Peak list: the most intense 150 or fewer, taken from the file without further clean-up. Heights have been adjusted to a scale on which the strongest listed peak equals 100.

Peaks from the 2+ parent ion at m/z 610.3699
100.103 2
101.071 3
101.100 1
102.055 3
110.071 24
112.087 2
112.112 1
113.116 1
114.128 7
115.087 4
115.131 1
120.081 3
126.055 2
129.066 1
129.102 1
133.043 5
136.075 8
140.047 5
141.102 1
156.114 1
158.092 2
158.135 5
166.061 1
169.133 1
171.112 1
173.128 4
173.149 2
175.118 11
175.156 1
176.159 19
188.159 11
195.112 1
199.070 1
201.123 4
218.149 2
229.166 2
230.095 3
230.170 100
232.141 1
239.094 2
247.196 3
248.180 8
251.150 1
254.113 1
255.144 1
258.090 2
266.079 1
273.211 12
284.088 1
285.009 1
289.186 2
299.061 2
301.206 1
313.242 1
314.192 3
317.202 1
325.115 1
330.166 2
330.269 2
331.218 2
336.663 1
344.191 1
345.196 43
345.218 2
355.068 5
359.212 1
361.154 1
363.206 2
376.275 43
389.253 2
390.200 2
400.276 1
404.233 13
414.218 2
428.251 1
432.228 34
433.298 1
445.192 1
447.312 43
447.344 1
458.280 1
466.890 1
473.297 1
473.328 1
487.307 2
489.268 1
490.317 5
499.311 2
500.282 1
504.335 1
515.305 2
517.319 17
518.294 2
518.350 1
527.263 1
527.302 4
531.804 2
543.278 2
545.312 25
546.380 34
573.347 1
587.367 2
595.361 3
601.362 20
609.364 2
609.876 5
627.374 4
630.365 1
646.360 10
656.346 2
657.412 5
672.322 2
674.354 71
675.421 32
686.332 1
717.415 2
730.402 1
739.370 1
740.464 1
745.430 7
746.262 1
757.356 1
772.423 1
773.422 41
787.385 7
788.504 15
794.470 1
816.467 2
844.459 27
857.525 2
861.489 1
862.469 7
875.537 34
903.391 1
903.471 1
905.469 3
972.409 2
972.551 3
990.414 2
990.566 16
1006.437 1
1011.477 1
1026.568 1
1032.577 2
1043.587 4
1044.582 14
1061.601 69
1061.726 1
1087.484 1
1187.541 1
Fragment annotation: 376.275 (y1 +K(tmt)); 447.312 (y2 +A); 546.380 (y3 +V); 675.421 (y4 +E); 788.504 (y5 +I); 875.537 (y6 +S); 345.196 (b1 +(tmt)-D); 432.228 (b2 +S); 545.312 (b3 +I); 674.354 (b4 +E); 773.422 (b5 +V); 844.459 (b6 +A); 657.412 (y4-H2O); 857.525 (y6-H2O); 414.218 (b2-H2O); 527.302 (b3-H2O); 656.346 (b4-H2O); 317.202 (a1); 404.233 (a2); 517.319 (a3); 646.360 (a4); 745.430 (a5); 816.467 (a6); 601.362 (precursor-H2O 2+); 171.112 (internal-VA); 173.128 (internal-SI-CO); 201.123 (internal-SI); 330.166 (internal-SIE); 102.055 (Imm-E); 230.170 (intact tag)
Leading candidate: (tmt)-DSIEVAK(tmt)
Certainty: 0.99
Mods: a TMT 6/10/11-plex tag on the N-terminus and a TMT 6/10/11-plex tag on K7
Backbone bonds with an ion: 6 of 6
Source protein: Dynein axonemal heavy chain 7 (NEMVEDRAFT_v1g161999, A7RRR2)
Protein's organism: Nematostella vectensis

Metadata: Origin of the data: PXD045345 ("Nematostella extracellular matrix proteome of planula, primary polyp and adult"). Sample origin: Nematostella vectensis. Sample details: material: decellularized mesoglea (extracellular matrix). Protein cleavage by trypsin. The spectra were recorded on Q Exactive.